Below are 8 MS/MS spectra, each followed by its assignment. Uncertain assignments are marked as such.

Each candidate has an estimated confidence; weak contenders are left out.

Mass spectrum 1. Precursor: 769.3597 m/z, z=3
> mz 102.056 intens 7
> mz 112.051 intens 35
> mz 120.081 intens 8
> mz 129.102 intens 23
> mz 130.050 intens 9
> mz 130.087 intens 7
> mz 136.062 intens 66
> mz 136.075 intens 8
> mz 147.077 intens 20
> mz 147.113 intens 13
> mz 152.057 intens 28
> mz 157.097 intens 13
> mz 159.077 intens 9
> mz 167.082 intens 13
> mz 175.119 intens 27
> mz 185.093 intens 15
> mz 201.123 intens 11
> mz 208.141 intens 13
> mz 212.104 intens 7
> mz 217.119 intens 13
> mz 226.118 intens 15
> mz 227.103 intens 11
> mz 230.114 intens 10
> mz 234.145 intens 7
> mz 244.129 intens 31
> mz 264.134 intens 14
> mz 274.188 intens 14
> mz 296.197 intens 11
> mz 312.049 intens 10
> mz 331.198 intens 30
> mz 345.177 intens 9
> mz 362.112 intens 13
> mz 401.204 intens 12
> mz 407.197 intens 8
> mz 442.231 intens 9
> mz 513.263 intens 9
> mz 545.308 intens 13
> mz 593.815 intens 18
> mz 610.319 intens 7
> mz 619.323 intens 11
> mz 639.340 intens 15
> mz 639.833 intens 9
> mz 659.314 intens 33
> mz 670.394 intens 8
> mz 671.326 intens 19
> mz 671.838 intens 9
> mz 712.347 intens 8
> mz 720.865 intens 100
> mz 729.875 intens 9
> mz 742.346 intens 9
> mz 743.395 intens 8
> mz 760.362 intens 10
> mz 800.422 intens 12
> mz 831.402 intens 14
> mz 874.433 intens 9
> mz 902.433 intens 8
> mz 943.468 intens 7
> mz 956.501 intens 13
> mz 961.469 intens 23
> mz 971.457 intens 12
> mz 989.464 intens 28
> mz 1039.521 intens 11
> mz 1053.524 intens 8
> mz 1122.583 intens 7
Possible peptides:
1. ARAESSASAASPPS[Phospho]PTVAQEPSK (confidence 90%)
Modified residues: phosphorylation on S14
Formula: C92H153N28O39P
Bond coverage: 8 of 22
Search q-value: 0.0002
Peak annotations: 102.056 is immonium E | 129.102 is y1-H2O | 130.087 is y1-NH3 | 147.113 is y1 | 157.097 is y3-H2O(2+) | 212.104 is int ASA-H2O | 217.119 is y2-NH3 | 230.114 is int ASA | 234.145 is y2 | 331.198 is y3 | 362.112 is int PPS[Phospho] | 407.197 is b9-H2O(2+) | 442.231 is y4-H2O | 513.263 is y10-H3PO4(2+) | 610.319 is y12-H3PO4(2+) | 659.314 is y12(2+) | 742.346 is b8-H2O | 760.362 is b8 | 831.402 is b9 | 874.433 is a10 | 902.433 is b10 | 956.501 is y9 | 961.469 is a11 | 971.457 is b11-H2O | 989.464 is b11 | 1122.583 is y11-H3PO4

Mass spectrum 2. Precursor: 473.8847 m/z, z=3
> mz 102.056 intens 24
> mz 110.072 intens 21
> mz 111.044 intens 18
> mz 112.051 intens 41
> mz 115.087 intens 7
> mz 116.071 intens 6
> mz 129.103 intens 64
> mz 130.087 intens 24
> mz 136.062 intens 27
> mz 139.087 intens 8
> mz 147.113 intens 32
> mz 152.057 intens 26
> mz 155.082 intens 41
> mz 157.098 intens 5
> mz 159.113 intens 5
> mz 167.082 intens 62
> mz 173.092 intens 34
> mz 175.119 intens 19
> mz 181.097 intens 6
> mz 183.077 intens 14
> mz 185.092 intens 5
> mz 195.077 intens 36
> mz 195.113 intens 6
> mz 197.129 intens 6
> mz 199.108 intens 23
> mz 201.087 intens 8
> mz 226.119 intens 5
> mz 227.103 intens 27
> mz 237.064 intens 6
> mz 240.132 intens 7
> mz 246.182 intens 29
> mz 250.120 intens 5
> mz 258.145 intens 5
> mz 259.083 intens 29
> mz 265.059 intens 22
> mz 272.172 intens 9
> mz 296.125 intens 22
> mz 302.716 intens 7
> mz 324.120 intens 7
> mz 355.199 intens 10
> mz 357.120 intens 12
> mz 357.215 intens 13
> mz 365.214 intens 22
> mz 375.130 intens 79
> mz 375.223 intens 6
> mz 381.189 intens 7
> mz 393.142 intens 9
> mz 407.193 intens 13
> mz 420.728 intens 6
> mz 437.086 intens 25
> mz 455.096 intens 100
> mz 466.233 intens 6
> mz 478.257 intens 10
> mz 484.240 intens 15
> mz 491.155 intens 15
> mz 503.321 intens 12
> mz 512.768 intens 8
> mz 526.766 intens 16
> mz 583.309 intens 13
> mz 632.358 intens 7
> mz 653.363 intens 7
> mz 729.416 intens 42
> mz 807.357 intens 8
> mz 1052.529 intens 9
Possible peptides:
1. EAPS[Phospho]PEPEKEVK (confidence 99%)
Modified residues: phosphorylation on S4
Formula: C58H95N14O25P
Bond coverage: 8 of 11
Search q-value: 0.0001
Peak annotations: 102.056 is a1 | 129.103 is y1-H2O | 130.087 is y1-NH3 | 147.113 is y1 | 173.092 is a2 | 183.077 is b2-H2O | 201.087 is b2 | 246.182 is y2 | 355.199 is int PEK | 357.215 is y3-H2O | 365.214 is y6(2+) | 375.223 is y3 | 407.193 is y10(3+) | 420.728 is y7-H2O(2+) | 478.257 is y8(2+) | 484.240 is int EPEK | 491.155 is int PS[Phospho]PE | 503.321 is y4 | 512.768 is y9-H3PO4(2+) | 583.309 is int PEKEV | 632.358 is y5 | 729.416 is y6

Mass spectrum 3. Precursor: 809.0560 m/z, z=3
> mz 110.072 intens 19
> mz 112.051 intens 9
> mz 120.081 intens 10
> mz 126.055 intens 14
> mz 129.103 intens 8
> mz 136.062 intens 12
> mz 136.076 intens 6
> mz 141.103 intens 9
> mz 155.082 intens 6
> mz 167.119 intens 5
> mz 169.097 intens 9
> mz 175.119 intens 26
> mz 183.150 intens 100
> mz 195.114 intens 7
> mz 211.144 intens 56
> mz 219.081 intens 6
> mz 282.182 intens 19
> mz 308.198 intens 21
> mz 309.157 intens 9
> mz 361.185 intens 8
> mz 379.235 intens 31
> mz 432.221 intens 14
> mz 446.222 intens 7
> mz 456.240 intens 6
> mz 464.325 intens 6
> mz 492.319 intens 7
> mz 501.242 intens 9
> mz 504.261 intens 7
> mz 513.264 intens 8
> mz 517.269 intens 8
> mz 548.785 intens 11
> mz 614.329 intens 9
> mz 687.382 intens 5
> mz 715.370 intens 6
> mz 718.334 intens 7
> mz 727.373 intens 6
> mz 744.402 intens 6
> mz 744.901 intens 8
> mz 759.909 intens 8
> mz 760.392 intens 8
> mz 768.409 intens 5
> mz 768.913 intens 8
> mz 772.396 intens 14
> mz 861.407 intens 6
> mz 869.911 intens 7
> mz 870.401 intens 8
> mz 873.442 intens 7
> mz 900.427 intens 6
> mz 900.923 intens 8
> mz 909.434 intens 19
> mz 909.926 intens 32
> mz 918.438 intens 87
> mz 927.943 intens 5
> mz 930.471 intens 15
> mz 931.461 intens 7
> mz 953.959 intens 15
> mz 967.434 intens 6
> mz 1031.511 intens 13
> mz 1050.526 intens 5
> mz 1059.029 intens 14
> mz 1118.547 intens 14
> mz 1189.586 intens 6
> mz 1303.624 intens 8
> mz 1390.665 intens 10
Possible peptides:
1. LPPIAPPNHSNASTGTGTLS[Phospho]AGER (confidence 99%)
Modified residues: phosphorylation on S20
Formula: C99H162N31O38P
Bond coverage: 6 of 23
Peak annotations: 110.072 is immonium H | 141.103 is int AP-CO | 167.119 is int PP-CO | 169.097 is int AP | 175.119 is y1 | 183.150 is a2 | 195.114 is int PP | 211.144 is b2 | 282.182 is int PIA | 308.198 is b3 | 309.157 is int PPN | 361.185 is y3 | 379.235 is int PPIA | 432.221 is y4 | 464.325 is a5 | 492.319 is b5 | 501.242 is y5-H3PO4 | 614.329 is y6-H3PO4 | 715.370 is y7-H3PO4 | 772.396 is y8-H3PO4 | 869.911 is y18-H3PO4(2+) | 873.442 is y9-H3PO4 | 918.438 is y19-H3PO4(2+) | 930.471 is y10-H3PO4 | 953.959 is y20-H3PO4(2+) | 967.434 is y19(2+) | 1031.511 is y11-H3PO4 | 1059.029 is y22-H3PO4(2+) | 1118.547 is y12-H3PO4 | 1189.586 is y13-H3PO4 | 1303.624 is y14-H3PO4 | 1390.665 is y15-H3PO4

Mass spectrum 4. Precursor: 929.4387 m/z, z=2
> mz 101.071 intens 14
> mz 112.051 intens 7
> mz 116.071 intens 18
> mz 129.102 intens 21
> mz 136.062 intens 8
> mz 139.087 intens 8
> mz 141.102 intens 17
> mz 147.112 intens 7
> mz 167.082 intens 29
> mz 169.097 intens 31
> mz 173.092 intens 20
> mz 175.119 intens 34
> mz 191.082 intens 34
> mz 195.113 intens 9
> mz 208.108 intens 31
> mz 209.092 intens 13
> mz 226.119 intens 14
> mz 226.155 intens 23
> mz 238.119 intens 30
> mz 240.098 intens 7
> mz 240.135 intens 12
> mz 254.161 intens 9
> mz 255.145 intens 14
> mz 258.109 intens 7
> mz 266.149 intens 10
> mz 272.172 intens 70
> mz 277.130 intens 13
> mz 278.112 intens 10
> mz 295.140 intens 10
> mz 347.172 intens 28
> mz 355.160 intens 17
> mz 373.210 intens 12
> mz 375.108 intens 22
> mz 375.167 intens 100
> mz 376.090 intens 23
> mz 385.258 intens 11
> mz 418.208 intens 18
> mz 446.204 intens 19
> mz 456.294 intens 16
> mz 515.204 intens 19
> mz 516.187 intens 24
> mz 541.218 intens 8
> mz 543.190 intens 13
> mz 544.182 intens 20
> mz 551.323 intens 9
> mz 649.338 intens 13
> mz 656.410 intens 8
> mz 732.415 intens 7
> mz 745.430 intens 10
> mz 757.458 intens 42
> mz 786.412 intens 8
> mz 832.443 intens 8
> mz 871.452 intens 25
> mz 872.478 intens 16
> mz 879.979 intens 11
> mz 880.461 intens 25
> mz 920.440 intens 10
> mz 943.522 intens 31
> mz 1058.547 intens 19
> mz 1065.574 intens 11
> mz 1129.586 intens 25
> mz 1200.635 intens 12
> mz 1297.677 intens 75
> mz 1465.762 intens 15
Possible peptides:
1. QPS[Phospho]PAPAADADTSIAIPR (confidence 99%)
Modified residues: phosphorylation on S3
Formula: C76H125N22O30P
Bond coverage: 13 of 17
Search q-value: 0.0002
Peak annotations: 101.071 is a1 | 141.102 is int PA-CO | 169.097 is int PA | 175.119 is y1 | 208.108 is b2-H2O | 209.092 is b2-NH3 | 226.119 is b2 | 240.135 is int APA | 254.161 is y2-H2O | 255.145 is y2-NH3 | 258.109 is int AAD | 266.149 is int PAP | 272.172 is y2 | 295.140 is b3-H3PO4 | 355.160 is int PAAD | 373.210 is int TSIA | 375.108 is b3-H2O | 376.090 is b3-NH3 | 385.258 is y3 | 456.294 is y4 | 544.182 is b5-NH3 | 649.338 is y13(2+) | 656.410 is y6 | 757.458 is y7 | 872.478 is y8 | 880.461 is p-H3PO4(2+) | 920.440 is p-H2O(2+) | 943.522 is y9 | 1058.547 is y10 | 1129.586 is y11 | 1297.677 is y13 | 1465.762 is y15

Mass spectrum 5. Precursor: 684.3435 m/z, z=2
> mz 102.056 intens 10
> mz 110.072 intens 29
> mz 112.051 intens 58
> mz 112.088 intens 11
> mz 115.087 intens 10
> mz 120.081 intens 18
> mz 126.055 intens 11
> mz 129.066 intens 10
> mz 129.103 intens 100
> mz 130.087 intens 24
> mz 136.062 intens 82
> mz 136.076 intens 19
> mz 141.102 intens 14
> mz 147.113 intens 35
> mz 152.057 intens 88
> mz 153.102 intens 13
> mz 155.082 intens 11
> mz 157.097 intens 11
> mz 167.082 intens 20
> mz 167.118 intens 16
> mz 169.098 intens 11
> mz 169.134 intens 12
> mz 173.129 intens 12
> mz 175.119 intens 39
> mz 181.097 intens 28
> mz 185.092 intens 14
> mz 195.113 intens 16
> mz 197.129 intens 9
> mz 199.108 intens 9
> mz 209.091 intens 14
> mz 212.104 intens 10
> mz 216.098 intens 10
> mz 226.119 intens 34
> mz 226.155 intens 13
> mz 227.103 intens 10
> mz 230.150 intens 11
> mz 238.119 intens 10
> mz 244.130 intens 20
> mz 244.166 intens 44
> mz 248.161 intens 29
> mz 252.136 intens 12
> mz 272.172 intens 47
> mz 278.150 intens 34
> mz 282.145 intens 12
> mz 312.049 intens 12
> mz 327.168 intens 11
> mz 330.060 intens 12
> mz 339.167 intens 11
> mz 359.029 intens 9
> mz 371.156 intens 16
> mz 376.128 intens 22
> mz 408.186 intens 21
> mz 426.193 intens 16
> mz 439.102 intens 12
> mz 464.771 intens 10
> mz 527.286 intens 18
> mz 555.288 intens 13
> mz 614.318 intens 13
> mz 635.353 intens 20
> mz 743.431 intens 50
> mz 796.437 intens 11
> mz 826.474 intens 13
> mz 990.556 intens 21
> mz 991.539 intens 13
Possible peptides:
1. KDTVT[Phospho]PPSTITK (confidence 80%)
2. KDT[Phospho]VTPPSTITK (confidence 10%)
These differ only in where the modification sits.
Peak annotations (best match): 129.103 is y1-H2O | 130.087 is y1-NH3 | 147.113 is y1 | 226.119 is b2-H2O | 227.103 is b2-NH3 | 230.150 is y2-H2O | 244.130 is b2 | 248.161 is y2 | 327.168 is b3-H2O | 527.286 is b5-H3PO4 | 635.353 is p-H3PO4(2+) | 743.431 is y7 | 826.474 is y8-H3PO4

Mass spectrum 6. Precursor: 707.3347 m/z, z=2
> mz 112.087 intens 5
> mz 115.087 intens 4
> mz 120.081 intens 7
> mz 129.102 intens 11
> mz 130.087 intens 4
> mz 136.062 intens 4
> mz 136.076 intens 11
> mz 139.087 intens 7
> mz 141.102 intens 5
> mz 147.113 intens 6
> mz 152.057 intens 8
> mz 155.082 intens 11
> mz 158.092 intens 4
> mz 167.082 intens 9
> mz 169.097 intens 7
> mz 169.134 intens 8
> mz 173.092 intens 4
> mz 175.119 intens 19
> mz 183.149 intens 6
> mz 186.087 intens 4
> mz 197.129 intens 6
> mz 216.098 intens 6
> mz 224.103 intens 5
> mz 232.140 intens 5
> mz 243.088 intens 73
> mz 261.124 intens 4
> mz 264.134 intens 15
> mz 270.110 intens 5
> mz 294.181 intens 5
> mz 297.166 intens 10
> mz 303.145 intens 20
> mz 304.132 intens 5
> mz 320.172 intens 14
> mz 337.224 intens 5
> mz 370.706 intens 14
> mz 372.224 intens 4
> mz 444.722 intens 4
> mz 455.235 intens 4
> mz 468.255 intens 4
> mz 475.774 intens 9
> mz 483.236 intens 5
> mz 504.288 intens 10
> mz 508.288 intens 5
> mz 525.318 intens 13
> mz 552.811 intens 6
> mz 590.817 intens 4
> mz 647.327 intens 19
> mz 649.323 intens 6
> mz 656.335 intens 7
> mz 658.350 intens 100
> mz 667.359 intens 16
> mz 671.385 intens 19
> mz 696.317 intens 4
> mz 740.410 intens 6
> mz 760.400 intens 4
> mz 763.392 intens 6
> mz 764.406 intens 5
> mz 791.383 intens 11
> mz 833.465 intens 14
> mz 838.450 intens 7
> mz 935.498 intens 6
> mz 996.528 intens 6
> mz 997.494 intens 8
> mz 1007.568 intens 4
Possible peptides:
1. YRYPS[Phospho]AAPPVGR (confidence 99%)
Modified residues: phosphorylation on S5
Formula: C61H93N18O19P
Bond coverage: 5 of 11
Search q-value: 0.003
Peak annotations: 112.087 is immonium R-NH3 | 136.076 is immonium Y | 158.092 is y1-NH3 | 175.119 is y1 | 232.140 is y2 | 294.181 is int PPV | 303.145 is b2-NH3 | 320.172 is b2 | 444.722 is b8-H3PO4(2+) | 483.236 is b3 | 508.288 is y5-NH3 | 525.318 is y5 | 658.350 is p-H3PO4(2+) | 791.383 is b7-H3PO4 | 833.465 is y9-H3PO4 | 996.528 is y10-H3PO4

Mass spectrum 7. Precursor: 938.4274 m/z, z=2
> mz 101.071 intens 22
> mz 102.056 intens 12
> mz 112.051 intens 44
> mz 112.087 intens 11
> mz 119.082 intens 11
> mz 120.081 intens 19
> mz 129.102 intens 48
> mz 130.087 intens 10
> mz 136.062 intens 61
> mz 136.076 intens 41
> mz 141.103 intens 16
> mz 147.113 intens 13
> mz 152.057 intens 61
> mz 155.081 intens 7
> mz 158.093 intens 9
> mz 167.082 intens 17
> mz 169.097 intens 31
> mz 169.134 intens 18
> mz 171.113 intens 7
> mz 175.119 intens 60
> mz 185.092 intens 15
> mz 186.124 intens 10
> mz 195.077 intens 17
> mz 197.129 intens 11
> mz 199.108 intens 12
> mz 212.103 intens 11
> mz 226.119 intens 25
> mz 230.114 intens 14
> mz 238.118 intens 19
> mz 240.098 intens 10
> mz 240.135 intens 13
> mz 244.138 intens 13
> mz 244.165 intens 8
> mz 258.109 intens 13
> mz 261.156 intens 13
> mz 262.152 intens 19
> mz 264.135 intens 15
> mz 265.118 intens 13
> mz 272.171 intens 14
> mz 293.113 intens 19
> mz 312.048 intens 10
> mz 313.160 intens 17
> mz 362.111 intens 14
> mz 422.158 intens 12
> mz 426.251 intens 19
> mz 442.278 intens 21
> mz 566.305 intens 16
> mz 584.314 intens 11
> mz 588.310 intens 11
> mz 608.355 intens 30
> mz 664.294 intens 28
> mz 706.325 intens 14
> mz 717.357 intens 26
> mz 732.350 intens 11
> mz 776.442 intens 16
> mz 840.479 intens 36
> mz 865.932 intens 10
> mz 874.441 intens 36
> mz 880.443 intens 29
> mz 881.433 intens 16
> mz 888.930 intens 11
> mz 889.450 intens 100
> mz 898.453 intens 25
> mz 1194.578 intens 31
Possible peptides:
1. RSS[Phospho]LASPPPADENVAER (confidence 40%)
2. RSSLAS[Phospho]PPPADENVAER (confidence 35%)
3. RS[Phospho]SLASPPPADENVAER (confidence 15%)
These differ only in where the modification sits.
Peak annotations (best match): 102.056 is immonium E | 112.087 is immonium R-NH3 | 158.093 is y1-NH3 | 175.119 is y1 | 244.138 is b2 | 313.160 is b3-H3PO4 | 426.251 is b4-H3PO4 | 584.314 is b6-H3PO4 | 588.310 is y5 | 717.357 is y6 | 889.450 is p-H3PO4(2+) | 1194.578 is y11

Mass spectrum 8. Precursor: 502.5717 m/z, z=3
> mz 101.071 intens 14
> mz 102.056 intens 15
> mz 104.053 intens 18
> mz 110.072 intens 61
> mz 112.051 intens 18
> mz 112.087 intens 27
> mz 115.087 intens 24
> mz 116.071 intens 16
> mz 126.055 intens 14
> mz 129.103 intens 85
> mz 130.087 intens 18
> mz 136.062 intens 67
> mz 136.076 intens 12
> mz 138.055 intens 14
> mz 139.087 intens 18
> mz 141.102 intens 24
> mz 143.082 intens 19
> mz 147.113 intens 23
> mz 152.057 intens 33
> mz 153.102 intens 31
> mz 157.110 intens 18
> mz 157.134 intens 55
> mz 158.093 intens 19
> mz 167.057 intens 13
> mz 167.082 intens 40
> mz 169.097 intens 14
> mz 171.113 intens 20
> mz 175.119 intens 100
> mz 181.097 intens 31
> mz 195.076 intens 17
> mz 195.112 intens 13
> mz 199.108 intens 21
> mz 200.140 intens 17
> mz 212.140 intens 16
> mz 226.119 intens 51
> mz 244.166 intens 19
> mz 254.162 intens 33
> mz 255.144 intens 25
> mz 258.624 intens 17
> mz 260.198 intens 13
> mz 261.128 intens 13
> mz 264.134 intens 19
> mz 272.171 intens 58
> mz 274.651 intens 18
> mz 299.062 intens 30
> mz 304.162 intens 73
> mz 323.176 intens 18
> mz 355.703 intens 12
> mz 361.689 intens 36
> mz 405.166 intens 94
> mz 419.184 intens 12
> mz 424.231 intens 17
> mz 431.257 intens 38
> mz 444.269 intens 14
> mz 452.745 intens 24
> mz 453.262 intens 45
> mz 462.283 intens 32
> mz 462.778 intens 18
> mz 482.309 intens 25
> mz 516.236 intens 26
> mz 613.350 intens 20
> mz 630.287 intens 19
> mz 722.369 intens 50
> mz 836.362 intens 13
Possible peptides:
1. AKTPT[Phospho]PTVNPDER (confidence 50%)
2. AKT[Phospho]PTPTVNPDER (confidence 30%)
3. AKTPTPT[Phospho]VNPDER (confidence 15%)
These differ only in where the modification sits.
Peak annotations (best match): 102.056 is immonium E | 112.087 is immonium R-NH3 | 157.110 is y1-H2O | 158.093 is y1-NH3 | 175.119 is y1 | 200.140 is b2 | 258.624 is y4(2+) | 304.162 is y2 | 419.184 is y3 | 516.236 is y4 | 630.287 is y5

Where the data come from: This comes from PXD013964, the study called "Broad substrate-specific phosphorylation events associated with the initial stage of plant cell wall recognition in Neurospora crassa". This sample is of Neurospora crassa origin. The proteins underwent trypsin digestion. These spectra were measured on Q Exactive.